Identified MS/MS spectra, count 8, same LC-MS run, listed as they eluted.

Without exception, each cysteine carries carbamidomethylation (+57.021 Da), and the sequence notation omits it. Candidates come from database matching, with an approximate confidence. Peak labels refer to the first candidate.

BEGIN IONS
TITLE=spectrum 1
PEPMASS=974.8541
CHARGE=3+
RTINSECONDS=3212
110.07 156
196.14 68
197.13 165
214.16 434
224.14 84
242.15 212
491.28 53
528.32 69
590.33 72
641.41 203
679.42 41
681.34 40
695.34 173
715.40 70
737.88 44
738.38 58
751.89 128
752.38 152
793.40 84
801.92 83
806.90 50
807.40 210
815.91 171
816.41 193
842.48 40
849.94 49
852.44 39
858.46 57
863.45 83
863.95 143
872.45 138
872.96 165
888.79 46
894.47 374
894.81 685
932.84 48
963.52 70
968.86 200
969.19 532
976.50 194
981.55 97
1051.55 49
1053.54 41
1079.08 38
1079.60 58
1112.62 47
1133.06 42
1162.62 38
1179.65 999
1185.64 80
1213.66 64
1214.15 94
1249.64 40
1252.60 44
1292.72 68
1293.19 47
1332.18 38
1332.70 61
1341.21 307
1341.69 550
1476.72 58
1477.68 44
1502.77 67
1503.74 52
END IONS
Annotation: y(4) 528.32 | y(5) +L 641.41 | y(8) +PQD 981.55 | y(8)²⁺ 491.28 | y(10) +PT 1179.65 | y(10)²⁺ 590.33 | y(11) +I 1292.72 | y(12)²⁺ +H 715.40 | y(19)²⁺ 1079.08 | y(22)²⁺ +GPD 1213.66 | y(25)²⁺ +PSA 1341.21 | b(2) +QL 242.15 | b(9) 894.47 | b(16)²⁺ 815.91 | b(17)²⁺ +I 872.45 | y(10)-NH3 1162.62 | y(25)-H2O²⁺ 1332.18 | y(25)-NH3²⁺ 1332.70 | b(2)-H2O 224.14 | b(15)-NH3 1476.72 | b(15)-H2O²⁺ 738.38 | b(16)-H2O²⁺ 806.90 | b(16)-NH3²⁺ 807.40 | b(17)-H2O²⁺ 863.45 | b(17)-NH3²⁺ 863.95 | b(22)-NH3²⁺ 1133.06 | a(2) 214.16 | p-H2O³⁺ 968.86 | p-NH3³⁺ 969.19 | imm H 110.07 | b(16)²⁺ isotope 816.41 | b(17)²⁺ isotope 872.96
Top candidate: QLPSAGPDKNLVTGDHIPTPQDLPQRK
P(correct): 0.90
Formula: C127H208N38O41
Precursor mass error: +1.6 ppm
Protein: Alpha-endosulfine (ENSA, O43768)
Protein positions: 81-107
Order not shown by the fragments: Q1-L2, P3-A5, G6-D8, N10-D15, P18-T19, P20-D22, P24-K27

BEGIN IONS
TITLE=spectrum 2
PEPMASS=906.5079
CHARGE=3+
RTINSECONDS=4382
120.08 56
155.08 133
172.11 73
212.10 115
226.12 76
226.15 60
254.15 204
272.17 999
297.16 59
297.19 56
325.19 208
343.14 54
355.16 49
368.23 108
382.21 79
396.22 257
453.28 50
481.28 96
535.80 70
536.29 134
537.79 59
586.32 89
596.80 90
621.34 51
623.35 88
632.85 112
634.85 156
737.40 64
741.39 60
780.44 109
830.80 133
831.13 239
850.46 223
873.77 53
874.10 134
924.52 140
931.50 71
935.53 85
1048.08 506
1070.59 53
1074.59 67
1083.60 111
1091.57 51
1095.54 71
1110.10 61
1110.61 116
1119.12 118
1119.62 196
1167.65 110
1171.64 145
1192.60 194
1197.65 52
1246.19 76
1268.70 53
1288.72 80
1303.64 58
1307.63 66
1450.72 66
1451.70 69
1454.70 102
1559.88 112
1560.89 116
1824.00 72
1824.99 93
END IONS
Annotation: y(2) +PR 272.17 | y(8) 924.52 | y(14) 1559.88 | y(14)²⁺ 780.44 | y(18)²⁺ 935.53 | y(21)²⁺ +PGA 1048.08 | y(22)²⁺ +A 1083.60 | y(23)²⁺ +A 1119.12 | y(26)³⁺ +PGV 830.80 | b(4) 325.19 | b(5) +G 382.21 | b(6) +V 481.28 | b(8) +AA 623.35 | y(22)-H2O²⁺ 1074.59 | y(23)-NH3²⁺ 1110.61 | a(4) 297.19 | a(6) 453.28 | int(APG) 226.12 | int(GVP) 254.15 | int(AAPG) 297.16 | int(PGVAA) 396.22 | y(26)³⁺ isotope 831.13 | y(23)²⁺ isotope 1119.62 | y(14) isotope 1560.89
Top candidate: AGVPGVAAPGAPAAAPPAKEIPEVLVDPR
P(correct): 0.90
Formula: C123H201N33O36
Precursor mass error: +3.9 ppm
Protein: Serine/threonine-protein kinase PLK1 (PLK1, P53350)
Protein positions: 20-48
Order not shown by the fragments: A1-V3, P9-A11, P12-A15, P16-I21, P22-D27, P28-R29

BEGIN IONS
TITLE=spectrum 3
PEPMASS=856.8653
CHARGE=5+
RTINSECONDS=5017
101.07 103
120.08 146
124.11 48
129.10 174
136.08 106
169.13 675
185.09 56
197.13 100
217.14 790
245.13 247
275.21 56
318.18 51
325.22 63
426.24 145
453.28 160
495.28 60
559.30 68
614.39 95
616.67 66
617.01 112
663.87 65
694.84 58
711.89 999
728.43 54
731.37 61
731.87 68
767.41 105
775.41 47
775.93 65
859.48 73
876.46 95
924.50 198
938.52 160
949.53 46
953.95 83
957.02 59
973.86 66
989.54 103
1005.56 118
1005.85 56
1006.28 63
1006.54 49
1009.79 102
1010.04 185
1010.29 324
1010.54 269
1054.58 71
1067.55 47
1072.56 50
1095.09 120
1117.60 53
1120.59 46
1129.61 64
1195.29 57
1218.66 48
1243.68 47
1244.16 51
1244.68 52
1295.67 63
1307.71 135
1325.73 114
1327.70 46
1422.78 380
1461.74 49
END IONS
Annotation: y(2) +KK 275.21 | y(5) +PLE 614.39 | y(9) 1129.61 | y(11) +PV 1325.73 | y(12) +P 1422.78 | y(12)²⁺ 711.89 | y(13)²⁺ +Q 775.93 | y(16)²⁺ +PSL 924.50 | y(16)³⁺ 616.67 | y(25)³⁺ 973.86 | y(30)³⁺ 1195.29 | b(2) +IM 245.13 | b(9) 1120.59 | y(1)-H2O 129.10 | y(11)-H2O 1307.71 | y(13)-NH3²⁺ 767.41 | a(2) 217.14 | int(PV-CO) 169.13 | int(PS) 185.09 | int(PV) 197.13 | int(PVK) 325.22 | int(PSLQ) 426.24 | int(PVKQ) 453.28 | int(PIKLFE) 728.43 | imm Q 101.07 | imm F 120.08 | imm Y 136.08 | y(16)³⁺ isotope 617.01
Top candidate: IMPVKQPYYLQTQDPIKLFEPSLQPPVMQQQPLEKK
P(correct): 0.90
Formula: C198H315N47O54S2
Precursor mass error: +2.6 ppm
Protein: Nonsense-mediated mRNA decay factor SMG7 (SMG7, Q92540)
Protein positions: 813-848
Order not shown by the fragments: I1-M2, P3-Q6, P7-Y9, L10-Q11, T12-E20, P21-L23, P26-V27, M28-Q31, P32-E34

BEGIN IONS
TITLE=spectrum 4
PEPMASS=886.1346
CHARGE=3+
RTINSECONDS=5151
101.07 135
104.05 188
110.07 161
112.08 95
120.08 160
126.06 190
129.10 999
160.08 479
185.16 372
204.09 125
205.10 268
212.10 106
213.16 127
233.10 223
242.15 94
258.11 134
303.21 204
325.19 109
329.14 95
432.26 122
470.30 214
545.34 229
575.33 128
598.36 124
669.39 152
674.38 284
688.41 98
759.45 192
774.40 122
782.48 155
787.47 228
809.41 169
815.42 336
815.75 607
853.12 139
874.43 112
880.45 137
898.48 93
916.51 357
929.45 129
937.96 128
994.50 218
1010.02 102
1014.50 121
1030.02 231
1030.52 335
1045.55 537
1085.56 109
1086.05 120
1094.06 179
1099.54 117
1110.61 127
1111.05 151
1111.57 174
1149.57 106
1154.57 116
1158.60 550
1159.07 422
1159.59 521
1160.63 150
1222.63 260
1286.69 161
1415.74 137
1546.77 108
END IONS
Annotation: y(2) +RK 303.21 | y(3) +E 432.26 | y(4) +L 545.34 | y(5) +E 674.38 | y(6) +L 787.47 | y(7) +Q(deam) 916.51 | y(8) +E 1045.55 | y(10) +QL 1286.69 | y(11) +E 1415.74 | y(12) +M 1546.77 | y(13)²⁺ +A 809.41 | y(15)²⁺ +QE 937.96 | y(16)²⁺ +L 994.50 | y(17)²⁺ +A 1030.02 | y(18)²⁺ +Q 1094.06 | y(20)²⁺ +KE 1222.63 | y(20)³⁺ 815.42 | y(21)³⁺ +L 853.12 | b(2) +VL 213.16 | b(4) +KE 470.30 | b(5) +Q 598.36 | b(6) +A 669.39 | b(7) +L 782.48 | b(10) +QEA 1110.61 | y(1)-H2O 129.10 | y(15)-NH3²⁺ 929.45 | y(19)-H2O²⁺ 1149.57 | a(2) 185.16 | p-NH3³⁺ 880.45 | int(LQ) 242.15 | int(EQ) 258.11 | int(EQA) 329.14 | imm Q 101.07 | imm M 104.05 | y(20)³⁺ isotope 815.75 | y(17)²⁺ isotope 1030.52
Top candidate: VLKEQALQEAMEQLEQ(deam)LELERK
P(correct): 0.99
Formula: C114H194N30O40S
Precursor mass error: +1.1 ppm
Protein: Switch-associated protein 70 (SWAP70, Q9UH65)
Protein positions: 490-511
Order not shown by the fragments: K3-E4, Q8-E9, Q13-L14, R21-K22

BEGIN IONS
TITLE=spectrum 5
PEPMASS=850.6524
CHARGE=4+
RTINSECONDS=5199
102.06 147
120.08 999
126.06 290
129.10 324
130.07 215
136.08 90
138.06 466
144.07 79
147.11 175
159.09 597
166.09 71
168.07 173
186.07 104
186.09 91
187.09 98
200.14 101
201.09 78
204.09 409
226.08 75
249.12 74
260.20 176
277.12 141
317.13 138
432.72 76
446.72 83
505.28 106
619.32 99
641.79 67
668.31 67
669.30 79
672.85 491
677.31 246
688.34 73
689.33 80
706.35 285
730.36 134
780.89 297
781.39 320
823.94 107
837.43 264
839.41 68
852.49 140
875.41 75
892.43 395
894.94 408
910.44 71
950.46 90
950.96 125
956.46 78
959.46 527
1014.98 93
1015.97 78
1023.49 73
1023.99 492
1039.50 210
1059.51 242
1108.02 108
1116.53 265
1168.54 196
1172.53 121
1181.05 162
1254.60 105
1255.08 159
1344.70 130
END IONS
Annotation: y(1) +K 147.11 | y(2) +I 260.20 | y(11) 1344.70 | y(11)²⁺ 672.85 | y(12)²⁺ +D 730.36 | y(13)²⁺ +T 780.89 | y(14)²⁺ +L 837.43 | y(15)²⁺ +D 894.94 | y(16)²⁺ +E 959.46 | y(17)²⁺ +E 1023.99 | y(18)²⁺ +A 1059.51 | y(19)²⁺ +N 1116.53 | y(20)²⁺ +E 1181.05 | b(2) +KA 200.14 | b(5) +SAF 505.28 | b(6) +N 619.32 | b(7) +S 706.35 | b(8) +W 892.43 | b(8)²⁺ 446.72 | b(9) +F 1039.50 | b(10) +E 1168.54 | b(11)²⁺ +N 641.79 | b(12)²⁺ +A 677.31 | y(1)-H2O 129.10 | y(16)-H2O²⁺ 950.46 | y(17)-H2O²⁺ 1014.98 | y(19)-NH3²⁺ 1108.02 | y(20)-NH3²⁺ 1172.53 | b(7)-H2O 688.34 | b(8)-NH3 875.41 | b(12)-H2O²⁺ 668.31 | int(NA) 186.09 | int(AE) 201.09 | int(FE-CO) 249.12 | int(FE) 277.12 | imm E 102.06 | imm F 120.08 | imm W 159.09 | y(13)²⁺ isotope 781.39 | y(16)-H2O²⁺ isotope 950.96
Top candidate: KASAFNSWFENAEEDLTDPVRCNSLEEIK
P(correct): 0.99
Formula: C147H223N39O52S
Precursor mass error: +2.3 ppm
Protein: Spectrin alpha chain, non-erythrocytic 1 (SPTAN1, Q13813)
Protein positions: 2099-2127
Order not shown by the fragments: K1-A2, S3-F5, P19-E27

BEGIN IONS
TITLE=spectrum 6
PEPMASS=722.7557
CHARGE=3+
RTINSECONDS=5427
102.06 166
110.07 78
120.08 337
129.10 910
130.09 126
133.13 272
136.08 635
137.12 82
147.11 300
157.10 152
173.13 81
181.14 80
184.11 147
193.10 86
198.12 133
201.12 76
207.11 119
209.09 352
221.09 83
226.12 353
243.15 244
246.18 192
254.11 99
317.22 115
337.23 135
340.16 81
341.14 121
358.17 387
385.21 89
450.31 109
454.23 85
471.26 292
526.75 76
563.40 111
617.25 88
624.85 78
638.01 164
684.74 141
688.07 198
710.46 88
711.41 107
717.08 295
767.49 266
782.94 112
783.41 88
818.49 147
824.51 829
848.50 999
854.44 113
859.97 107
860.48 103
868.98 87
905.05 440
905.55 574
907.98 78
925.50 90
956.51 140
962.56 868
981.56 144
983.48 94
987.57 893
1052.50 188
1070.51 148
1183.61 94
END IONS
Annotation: y(1) +K 147.11 | y(2) +V 246.18 | y(3) +A 317.22 | y(16)²⁺ 848.50 | y(17)²⁺ +L 905.05 | y(18)²⁺ +D 962.56 | y(19)³⁺ +K 684.74 | b(2) +NK 243.15 | b(3) +D 358.17 | b(4) +L 471.26 | b(14)²⁺ 782.94 | b(16)²⁺ +AT 868.98 | y(1)-H2O 129.10 | y(1)-NH3 130.09 | b(2)-NH3 226.12 | b(3)-H2O 340.16 | b(3)-NH3 341.14 | b(4)-NH3 454.23 | b(16)-H2O²⁺ 859.97 | p-NH3³⁺ 717.08 | imm E 102.06 | y(17)²⁺ isotope 905.55
Top candidate: NKDLPESALRDLIVATIAVK
P(correct): 0.90
Formula: C96H168N26O30
Precursor mass error: +1.5 ppm
Protein: Bifunctional purine biosynthesis protein ATIC (ATIC, P31939)
Protein positions: 407-426
Order not shown by the fragments: P5-V14, A15-T16

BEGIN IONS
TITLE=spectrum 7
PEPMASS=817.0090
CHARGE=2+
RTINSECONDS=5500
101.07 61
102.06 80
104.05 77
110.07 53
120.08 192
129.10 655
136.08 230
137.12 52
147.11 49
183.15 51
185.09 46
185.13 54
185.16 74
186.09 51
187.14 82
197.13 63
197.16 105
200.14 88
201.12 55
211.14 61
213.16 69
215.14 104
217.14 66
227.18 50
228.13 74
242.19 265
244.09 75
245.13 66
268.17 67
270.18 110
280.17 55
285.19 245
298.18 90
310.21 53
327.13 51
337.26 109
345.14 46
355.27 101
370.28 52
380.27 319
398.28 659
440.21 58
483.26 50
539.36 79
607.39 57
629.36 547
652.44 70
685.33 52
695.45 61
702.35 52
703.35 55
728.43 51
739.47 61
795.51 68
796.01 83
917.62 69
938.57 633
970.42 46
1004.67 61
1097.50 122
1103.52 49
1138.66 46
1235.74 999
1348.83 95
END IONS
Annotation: y(1) +K 147.11 | y(6) 629.36 | y(7) +V 728.43 | y(9) +PL 938.57 | y(12) +PSI 1235.74 | y(13) +L 1348.83 | b(2) +(carb)-LK 285.19 | b(3) +L 398.28 | b(6) +PSI 695.45 | b(2)-NH3 268.17 | b(3)-H2O 380.27 | a(1) 129.10 | a(3) 370.28 | int(LP-CO) 183.15 | int(PS) 185.09 | int(LV-CO) 185.16 | int(VP) 197.13 | int(SI) 201.12 | int(LP) 211.14 | int(LV) 213.16 | int(KL) 242.19 | int(LPS-H2O) 280.17 | int(LPS) 298.18 | int(PLV) 310.21 | int(PVSAQ) 483.26 | imm Q 101.07
Top candidate: (carb)-LKLPSIPLVPVSAQK
P(correct): 0.98
Formula: C76H133N19O20
Precursor mass error: +3.7 ppm
Protein: Mitochondrial import receptor subunit TOM34 (TOMM34, Q15785)
Protein positions: 142-156
Order not shown by the fragments: L1-K2, P4-I6, P7-L8, P10-Q14

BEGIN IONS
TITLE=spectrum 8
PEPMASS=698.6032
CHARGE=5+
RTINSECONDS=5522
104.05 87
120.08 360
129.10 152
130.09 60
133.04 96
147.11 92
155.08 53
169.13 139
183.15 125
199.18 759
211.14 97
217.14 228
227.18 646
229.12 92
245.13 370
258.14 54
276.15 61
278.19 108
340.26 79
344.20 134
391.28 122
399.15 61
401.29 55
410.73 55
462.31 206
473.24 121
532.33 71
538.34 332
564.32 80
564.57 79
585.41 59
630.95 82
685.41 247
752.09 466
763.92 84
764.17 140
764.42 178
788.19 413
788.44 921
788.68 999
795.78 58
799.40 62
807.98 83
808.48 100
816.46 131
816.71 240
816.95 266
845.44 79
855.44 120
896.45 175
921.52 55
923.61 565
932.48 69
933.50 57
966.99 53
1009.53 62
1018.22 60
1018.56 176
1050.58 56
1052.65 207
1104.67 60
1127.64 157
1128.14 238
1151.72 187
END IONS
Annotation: y(1) +K 147.11 | y(2) +E 276.15 | y(13)²⁺ 807.98 | y(19)²⁺ 1127.64 | y(19)³⁺ 752.09 | y(20)³⁺ +M 795.78 | y(26)³⁺ 1018.22 | b(2) +II 227.18 | b(3) +L 340.26 | b(10) 1104.67 | y(1)-H2O 129.10 | y(1)-NH3 130.09 | y(2)-H2O 258.14 | a(2) 199.18 | int(PGED) 399.15 | imm M 104.05 | imm F 120.08 | y(13)²⁺ isotope 808.48 | y(26)³⁺ isotope 1018.56 | y(19)²⁺ isotope 1128.14
Top candidate: IILPPEKELAMPGEDLKFNLILRQPMILEK
P(correct): 0.90
Formula: C161H270N38O43S2
Precursor mass error: +7.0 ppm
Protein: Elongation factor Tu, mitochondrial (TUFM, P49411)
Protein positions: 392-421
Order not shown by the fragments: P5-A10, P12-K17, F18-L28

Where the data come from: This one is from Homo sapiens. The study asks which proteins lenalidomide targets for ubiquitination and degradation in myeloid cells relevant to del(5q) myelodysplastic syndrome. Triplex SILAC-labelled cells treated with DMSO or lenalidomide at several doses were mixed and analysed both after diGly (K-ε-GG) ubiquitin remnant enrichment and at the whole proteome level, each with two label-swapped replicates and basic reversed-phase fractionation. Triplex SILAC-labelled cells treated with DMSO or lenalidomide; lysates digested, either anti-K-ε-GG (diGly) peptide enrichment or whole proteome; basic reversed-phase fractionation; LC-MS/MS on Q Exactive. Sample details: extract: whole proteome; method: triplex SILAC (light/medium/heavy), basic reversed-phase fractionation, Q Exactive; silac mix: light DMSO, medium lenalidomide 1 uM, heavy lenalidomide 10 uM; fraction: 06. Proteolysis: trypsin. Fragmentation method: HCD.